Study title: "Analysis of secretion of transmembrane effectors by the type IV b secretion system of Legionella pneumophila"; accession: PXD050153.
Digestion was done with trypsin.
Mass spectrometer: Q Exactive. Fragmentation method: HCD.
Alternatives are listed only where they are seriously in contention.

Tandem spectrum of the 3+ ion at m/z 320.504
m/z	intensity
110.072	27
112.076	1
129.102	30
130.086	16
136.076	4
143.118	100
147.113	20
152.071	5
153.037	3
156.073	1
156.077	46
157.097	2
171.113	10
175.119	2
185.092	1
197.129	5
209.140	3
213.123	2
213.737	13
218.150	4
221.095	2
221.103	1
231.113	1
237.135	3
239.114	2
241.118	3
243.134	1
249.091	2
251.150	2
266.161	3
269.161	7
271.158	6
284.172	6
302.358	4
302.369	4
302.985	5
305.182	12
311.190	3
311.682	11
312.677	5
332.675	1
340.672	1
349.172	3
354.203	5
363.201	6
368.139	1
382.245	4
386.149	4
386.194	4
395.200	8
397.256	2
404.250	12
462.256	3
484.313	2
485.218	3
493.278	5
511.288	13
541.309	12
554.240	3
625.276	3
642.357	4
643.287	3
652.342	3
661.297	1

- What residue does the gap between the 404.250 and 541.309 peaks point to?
  The gap comes to 137.059. The residue that fits is histidine (H), residue mass 137.059.

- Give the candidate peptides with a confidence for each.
    GIM[Oxidation]THVSAK (confidence 0.99)

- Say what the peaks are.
  imm(H) 110.07, y1-18 129.10, y1-17 130.09, a2 143.12, y1 147.11, b2 171.11, HV-28 internal 209.14, y2 218.15, M[Oxidation]T-28 internal 221.10, TH-18 internal 221.10, HV internal 237.14, TH internal 239.11, M[Oxidation]T internal 249.09, y5^2 271.16, y3 305.18, y6-18^2 312.68, y7-64^2 363.20, M[Oxidation]TH-18 internal 368.14, M[Oxidation]TH internal 386.15, y7-18^2 386.19, y7^2 395.20, y4 404.25, M[Oxidation]THV internal 485.22, y5 541.31, y6 642.36

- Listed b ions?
  b2.

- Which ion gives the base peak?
  m/z 143.118 corresponds to a2, i.e. the first 2 residues (GI), charge 1+, minus CO.

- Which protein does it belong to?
  Small ribosomal subunit protein uS8 (rpsH, Q5ZYM9), residues 110 to 118.

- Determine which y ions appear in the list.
  y1, y2, y3, y4, y5, y6 and y7.